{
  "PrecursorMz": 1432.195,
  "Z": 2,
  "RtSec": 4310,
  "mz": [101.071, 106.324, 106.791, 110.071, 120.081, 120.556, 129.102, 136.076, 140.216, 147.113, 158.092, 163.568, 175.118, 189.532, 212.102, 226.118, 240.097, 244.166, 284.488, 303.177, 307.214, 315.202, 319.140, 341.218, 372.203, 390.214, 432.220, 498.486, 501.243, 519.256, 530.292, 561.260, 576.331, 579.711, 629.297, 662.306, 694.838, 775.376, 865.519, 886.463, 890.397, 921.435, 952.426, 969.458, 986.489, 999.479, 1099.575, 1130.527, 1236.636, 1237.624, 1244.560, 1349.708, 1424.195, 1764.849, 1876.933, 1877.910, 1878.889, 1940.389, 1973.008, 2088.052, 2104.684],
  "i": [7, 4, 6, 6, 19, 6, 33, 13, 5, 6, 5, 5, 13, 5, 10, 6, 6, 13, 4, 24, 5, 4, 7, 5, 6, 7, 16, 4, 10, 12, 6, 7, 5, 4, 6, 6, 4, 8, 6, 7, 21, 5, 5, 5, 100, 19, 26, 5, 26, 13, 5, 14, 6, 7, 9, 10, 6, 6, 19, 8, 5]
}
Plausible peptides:
* FNKEQQN[Deamidated]AFYEILHLPNLTEEQR at M+1: 85%
* something else: 15%
Formula: C128H192N34O41
Calculated mass: 2861.3984 Da
From protein: Immunoglobulin G-binding protein A (spa, P38507)
Protein positions: 274-296
Organism: Staphylococcus aureus
Observed mass: 2862.375 Da (M+1 peak)
Residues the ladder does not order: F1-K3, A8-I12, P16-L18
Peaks accounted for: 101.071 is immonium Q | 110.071 is immonium H | 120.081 is immonium F | 136.076 is immonium Y | 158.092 is y1-NH3 | 175.118 is y1 | 212.102 is PN internal | 303.177 is y2 | 372.203 is b3-H2O | 390.214 is b3 | 432.220 is y3 | 501.243 is b4-H2O | 519.256 is b4 | 561.260 is y4 | 629.297 is b5-H2O | 662.306 is y5 | 775.376 is b6 | 890.397 is b7 | 969.458 is y8-NH3 | 986.489 is y8 | 1099.575 is y9 | 1236.636 is y10 | 1349.708 is y11 | 1876.933 is b15 | 1973.008 is y16

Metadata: This sample is of Mus musculus origin. Experimental condition: strain: Fh1-/- clone 1 cell line; material: cells; genotype: Fh1 knockout; treatment: normal IgG pull-down; time: 48 hours culture; extract: RIME immunoprecipitation, on-bead tryptic digest. Digestion of the proteins employed trypsin. Peptides were fragmented with HCD and the spectra were recorded on Q Exactive HF.